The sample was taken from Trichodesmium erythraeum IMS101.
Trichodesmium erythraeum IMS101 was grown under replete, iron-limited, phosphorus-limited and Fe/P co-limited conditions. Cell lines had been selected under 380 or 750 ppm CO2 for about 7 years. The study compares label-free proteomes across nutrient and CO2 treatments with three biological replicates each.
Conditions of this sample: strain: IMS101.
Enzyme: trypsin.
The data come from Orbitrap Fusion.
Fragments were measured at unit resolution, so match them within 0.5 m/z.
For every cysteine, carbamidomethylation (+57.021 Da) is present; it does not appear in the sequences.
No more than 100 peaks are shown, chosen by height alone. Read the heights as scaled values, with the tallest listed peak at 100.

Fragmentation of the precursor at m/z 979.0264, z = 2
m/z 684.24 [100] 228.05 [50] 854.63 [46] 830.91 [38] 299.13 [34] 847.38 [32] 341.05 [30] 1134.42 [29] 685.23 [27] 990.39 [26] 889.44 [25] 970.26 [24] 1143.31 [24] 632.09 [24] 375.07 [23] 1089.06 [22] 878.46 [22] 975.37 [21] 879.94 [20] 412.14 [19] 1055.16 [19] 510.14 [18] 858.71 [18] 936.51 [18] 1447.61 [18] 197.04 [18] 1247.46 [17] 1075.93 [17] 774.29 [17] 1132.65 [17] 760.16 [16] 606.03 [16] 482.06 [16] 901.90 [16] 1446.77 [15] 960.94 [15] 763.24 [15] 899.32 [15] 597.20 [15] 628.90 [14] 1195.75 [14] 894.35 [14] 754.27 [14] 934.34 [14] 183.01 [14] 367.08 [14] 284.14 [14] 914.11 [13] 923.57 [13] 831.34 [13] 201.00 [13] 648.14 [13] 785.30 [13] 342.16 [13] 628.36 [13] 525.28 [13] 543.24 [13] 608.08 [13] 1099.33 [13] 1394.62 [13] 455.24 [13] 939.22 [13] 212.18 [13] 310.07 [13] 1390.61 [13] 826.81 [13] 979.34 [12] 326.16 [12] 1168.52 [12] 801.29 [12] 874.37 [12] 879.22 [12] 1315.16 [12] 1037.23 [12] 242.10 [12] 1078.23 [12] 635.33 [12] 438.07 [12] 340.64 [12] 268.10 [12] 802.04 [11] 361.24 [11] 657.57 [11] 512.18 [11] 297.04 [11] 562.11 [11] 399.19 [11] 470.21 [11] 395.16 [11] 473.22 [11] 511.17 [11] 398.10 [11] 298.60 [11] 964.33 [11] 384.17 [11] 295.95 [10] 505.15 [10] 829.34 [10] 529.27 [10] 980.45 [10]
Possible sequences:
1. LNLAVAQLSISYPNYYK (confidence 0.99)
Molecular formula: C92H141N21O26 | Calculated monoisotopic mass: 1956.0357 Da | Mass error: +1.3 ppm | Explained intensity: 23% | Bond coverage: 11 of 16 | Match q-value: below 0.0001 | Protein match: DUF2808 domain-containing protein (Tery_4706, Q10VQ5) | Observed mass: 1956.038 Da | Order not shown by the fragments: L1-N2, A6-Q7, S9-I10, P13-N14, Y16-K17
Peaks accounted for: 684.24 = y5, 228.05 = b2, 847.38 = y6, 341.05 = b3, 1134.42 = y9, 685.23 = y5 isotope, 412.14 = b4, 1247.46 = y10, 1446.77 = y12, 934.34 = y7, 310.07 = y2, 395.16 = b4-NH3, 473.22 = y3, 384.17 = a4, 829.34 = y6-H2O